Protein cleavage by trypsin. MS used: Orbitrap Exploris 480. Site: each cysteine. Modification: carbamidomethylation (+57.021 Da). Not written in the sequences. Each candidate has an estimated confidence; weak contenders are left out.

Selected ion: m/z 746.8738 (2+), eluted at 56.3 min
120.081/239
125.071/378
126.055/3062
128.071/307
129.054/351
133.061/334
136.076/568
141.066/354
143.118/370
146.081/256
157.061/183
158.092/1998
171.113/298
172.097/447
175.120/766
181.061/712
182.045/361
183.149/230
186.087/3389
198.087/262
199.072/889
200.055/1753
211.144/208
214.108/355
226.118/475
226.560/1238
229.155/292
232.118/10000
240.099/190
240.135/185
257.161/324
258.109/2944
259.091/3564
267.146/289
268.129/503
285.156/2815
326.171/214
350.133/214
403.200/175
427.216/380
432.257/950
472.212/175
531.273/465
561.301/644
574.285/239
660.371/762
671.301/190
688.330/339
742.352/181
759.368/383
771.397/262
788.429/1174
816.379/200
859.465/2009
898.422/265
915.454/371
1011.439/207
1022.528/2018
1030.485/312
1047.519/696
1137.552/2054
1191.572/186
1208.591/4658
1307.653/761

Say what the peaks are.
175.120  y1
432.257  y4
561.301  y5
660.371  y6
788.429  y7
859.465  y8
1022.528  y9
1137.552  y10
1208.591  y11
1307.653  y12
186.087  b2
285.156  b3
771.397  y7-NH3
1191.572  y11-NH3
267.146  b3-H2O
268.129  b3-NH3
158.092  a2
257.161  a3
143.118  int(AV-CO)
171.113  int(AV)
350.133  int(ADY)
136.076  Y immonium

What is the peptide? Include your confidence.
* NAVADYAQVEGSIR (confident, 99%)

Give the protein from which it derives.
Amidohydrolase (CBS1_01165, A0ABX5QUK1), residues 231 to 244.

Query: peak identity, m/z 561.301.
m/z 561.301 is identified as y5, representing the last 5 residues (EGSIR), charge 1+.

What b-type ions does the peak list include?
b2 and b3.

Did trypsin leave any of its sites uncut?
Count: 0.